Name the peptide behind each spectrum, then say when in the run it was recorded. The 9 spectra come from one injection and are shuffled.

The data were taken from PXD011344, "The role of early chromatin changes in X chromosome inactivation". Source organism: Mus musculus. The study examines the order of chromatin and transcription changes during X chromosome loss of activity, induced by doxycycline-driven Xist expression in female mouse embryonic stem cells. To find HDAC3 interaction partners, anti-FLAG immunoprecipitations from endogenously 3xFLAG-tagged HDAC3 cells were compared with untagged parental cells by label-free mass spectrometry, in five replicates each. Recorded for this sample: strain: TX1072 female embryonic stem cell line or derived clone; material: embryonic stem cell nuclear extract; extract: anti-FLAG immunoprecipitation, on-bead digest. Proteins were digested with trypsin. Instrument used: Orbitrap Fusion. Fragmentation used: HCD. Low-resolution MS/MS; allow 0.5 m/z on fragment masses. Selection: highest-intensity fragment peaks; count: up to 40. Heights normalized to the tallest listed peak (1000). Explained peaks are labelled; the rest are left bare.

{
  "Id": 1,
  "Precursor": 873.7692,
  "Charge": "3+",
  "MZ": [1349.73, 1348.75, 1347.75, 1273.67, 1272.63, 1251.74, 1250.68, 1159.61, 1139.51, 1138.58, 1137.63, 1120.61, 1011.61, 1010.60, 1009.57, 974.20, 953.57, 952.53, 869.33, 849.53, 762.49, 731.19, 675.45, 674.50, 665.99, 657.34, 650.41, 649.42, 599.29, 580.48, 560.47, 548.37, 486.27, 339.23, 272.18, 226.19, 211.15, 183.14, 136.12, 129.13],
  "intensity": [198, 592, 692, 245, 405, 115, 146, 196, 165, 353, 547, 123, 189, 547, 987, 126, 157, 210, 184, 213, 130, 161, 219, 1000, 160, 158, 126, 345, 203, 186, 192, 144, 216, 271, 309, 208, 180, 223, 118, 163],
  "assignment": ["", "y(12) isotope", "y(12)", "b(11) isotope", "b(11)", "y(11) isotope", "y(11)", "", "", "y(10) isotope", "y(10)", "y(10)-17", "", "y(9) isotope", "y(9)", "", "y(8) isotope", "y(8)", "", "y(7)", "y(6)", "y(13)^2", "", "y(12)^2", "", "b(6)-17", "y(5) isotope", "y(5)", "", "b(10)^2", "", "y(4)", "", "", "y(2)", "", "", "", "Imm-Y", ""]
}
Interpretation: SSKDQQPQMELPLQGCSITYIPR, probability 99%
Elution time: 74.3 minutes

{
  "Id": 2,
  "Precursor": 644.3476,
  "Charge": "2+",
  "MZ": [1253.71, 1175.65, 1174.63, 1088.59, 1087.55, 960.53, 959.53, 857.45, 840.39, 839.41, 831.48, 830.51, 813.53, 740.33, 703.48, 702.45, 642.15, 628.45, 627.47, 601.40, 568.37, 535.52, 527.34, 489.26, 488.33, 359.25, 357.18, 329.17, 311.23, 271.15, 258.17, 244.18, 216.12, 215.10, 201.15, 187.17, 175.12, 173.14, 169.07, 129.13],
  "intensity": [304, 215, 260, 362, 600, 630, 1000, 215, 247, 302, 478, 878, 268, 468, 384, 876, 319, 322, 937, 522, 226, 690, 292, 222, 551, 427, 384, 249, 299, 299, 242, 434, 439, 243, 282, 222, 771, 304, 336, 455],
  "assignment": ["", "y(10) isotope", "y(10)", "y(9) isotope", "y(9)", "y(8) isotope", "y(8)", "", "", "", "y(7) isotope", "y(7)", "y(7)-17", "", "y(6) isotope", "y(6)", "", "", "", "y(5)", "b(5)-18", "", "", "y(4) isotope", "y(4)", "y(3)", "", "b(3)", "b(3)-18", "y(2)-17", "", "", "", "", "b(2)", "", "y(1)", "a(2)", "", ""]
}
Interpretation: LSQEQTLEALR, probability 99%
Elution time: 36.6 minutes

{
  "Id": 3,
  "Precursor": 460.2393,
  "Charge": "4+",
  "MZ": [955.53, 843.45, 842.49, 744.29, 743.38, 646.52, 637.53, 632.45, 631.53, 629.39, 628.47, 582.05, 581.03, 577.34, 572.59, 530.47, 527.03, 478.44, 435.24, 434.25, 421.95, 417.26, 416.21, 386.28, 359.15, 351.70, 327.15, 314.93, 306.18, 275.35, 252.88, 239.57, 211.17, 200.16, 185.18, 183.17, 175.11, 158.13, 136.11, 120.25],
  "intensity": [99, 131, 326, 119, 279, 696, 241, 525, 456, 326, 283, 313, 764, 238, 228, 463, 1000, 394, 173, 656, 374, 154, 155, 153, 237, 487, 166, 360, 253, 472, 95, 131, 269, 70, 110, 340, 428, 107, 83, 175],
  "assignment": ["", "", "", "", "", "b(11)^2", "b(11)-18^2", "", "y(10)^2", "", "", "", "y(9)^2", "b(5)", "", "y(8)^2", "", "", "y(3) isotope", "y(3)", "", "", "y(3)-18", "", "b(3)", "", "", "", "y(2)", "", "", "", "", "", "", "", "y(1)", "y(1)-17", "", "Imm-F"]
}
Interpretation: SDRFATTLRNEIQMR, probability 99%
Elution time: 34.0 minutes

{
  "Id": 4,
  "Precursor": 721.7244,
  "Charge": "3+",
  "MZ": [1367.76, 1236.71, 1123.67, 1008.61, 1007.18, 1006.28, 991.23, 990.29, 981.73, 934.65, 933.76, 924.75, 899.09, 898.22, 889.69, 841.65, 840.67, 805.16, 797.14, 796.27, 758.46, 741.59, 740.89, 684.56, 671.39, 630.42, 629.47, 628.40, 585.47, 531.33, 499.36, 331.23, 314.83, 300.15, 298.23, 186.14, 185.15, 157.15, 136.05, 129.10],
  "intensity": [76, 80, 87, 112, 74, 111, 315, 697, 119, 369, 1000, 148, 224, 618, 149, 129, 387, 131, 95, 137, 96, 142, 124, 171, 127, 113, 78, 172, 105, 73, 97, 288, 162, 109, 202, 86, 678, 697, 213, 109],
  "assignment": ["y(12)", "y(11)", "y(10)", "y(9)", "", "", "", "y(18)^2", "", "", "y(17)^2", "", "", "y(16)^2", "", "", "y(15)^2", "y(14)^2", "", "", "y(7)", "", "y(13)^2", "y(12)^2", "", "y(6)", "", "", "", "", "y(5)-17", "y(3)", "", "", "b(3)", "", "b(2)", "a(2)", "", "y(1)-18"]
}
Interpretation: ALLADAQIMLDHLKNNAPSK, probability 99%
Elution time: 67.0 minutes

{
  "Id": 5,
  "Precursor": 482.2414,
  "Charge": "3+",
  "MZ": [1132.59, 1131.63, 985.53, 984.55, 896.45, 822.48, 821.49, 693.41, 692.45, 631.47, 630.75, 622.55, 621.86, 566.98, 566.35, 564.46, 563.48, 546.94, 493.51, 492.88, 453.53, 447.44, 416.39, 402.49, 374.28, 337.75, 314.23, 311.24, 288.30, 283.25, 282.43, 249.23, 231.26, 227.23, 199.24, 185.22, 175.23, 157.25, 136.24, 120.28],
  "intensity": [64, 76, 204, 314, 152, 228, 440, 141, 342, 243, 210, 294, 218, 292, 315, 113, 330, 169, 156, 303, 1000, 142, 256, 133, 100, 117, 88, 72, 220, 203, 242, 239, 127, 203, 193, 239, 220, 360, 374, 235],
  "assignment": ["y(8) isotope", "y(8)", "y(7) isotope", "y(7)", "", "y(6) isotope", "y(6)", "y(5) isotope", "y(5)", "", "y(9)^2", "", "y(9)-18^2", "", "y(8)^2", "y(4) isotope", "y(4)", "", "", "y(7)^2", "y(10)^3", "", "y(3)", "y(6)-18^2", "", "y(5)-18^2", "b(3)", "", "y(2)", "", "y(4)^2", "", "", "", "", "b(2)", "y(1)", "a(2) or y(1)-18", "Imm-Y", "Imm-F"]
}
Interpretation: SPEFYEEFKLR, probability 99%
Elution time: 49.7 minutes

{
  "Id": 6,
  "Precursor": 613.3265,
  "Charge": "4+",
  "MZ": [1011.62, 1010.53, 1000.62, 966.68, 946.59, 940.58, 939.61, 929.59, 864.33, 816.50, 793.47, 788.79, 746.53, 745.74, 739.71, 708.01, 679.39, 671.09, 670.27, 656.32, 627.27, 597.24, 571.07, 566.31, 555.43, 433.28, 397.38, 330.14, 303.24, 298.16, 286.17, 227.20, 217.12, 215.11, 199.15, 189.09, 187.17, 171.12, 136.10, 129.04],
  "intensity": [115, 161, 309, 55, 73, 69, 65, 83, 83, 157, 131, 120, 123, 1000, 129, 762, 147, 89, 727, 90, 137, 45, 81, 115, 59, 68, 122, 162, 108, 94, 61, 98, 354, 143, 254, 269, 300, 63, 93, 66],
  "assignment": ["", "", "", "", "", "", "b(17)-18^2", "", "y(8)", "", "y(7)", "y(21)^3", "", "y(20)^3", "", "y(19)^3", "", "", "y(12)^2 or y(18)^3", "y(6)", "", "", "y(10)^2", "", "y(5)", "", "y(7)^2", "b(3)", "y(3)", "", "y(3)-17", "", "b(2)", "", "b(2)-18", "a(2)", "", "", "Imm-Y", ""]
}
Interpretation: SELIEAIREAVVYLAHTHDGAR, probability 99%
Elution time: 92.5 minutes

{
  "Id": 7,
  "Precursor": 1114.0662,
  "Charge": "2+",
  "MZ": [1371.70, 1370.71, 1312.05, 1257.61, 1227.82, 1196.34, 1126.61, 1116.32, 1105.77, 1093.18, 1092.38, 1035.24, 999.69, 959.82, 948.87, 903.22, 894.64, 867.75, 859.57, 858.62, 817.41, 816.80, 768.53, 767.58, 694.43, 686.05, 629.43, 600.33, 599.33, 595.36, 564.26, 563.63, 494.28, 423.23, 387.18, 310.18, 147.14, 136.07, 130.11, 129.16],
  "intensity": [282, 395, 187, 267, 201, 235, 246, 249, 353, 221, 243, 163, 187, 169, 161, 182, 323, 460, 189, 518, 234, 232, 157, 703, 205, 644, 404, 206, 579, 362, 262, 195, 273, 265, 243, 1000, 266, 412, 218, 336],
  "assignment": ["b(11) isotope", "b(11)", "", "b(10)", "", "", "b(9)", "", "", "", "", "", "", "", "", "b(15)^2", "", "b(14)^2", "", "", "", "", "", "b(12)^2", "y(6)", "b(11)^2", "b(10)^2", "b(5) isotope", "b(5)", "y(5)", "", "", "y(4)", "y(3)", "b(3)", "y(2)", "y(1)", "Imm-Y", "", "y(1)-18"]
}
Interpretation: TERPDWQNVMLYVTAIYK, probability 99%
Elution time: 96.5 minutes

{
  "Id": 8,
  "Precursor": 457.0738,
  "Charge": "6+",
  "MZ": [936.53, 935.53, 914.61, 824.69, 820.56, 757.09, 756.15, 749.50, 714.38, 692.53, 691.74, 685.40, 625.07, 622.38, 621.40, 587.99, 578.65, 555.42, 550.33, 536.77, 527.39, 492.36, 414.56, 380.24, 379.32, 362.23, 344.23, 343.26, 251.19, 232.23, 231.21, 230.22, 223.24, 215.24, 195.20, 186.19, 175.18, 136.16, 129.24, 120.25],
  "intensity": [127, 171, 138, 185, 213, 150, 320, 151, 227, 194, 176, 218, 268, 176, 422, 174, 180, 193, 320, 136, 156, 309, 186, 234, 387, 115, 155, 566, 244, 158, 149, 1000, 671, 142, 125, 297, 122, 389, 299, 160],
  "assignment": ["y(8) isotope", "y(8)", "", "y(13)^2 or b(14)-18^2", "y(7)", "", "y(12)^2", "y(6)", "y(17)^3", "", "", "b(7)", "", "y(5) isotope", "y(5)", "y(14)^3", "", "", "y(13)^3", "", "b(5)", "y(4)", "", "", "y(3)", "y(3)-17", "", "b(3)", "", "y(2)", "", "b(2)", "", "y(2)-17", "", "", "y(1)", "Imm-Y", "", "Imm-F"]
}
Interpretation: TQILAASYELHKFYHDAKEIFGR, probability 99%
Elution time: 66.1 minutes

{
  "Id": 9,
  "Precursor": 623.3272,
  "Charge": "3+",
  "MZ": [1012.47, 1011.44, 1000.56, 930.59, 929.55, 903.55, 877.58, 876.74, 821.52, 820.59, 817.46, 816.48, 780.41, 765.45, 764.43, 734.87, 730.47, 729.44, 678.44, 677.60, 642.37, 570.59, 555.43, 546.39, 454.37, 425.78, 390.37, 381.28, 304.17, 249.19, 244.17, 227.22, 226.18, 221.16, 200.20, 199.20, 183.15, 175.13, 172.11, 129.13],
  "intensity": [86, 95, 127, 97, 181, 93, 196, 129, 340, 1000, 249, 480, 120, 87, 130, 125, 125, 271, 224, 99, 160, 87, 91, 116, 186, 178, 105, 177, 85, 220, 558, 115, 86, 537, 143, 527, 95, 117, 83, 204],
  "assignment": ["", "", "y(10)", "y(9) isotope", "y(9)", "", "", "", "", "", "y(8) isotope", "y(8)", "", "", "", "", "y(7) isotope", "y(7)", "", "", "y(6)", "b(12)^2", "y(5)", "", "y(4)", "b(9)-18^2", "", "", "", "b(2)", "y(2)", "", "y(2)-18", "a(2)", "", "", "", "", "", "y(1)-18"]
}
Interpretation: TFSTSATTAALSSSTPIPK, probability 99%
Elution time: 53.4 minutes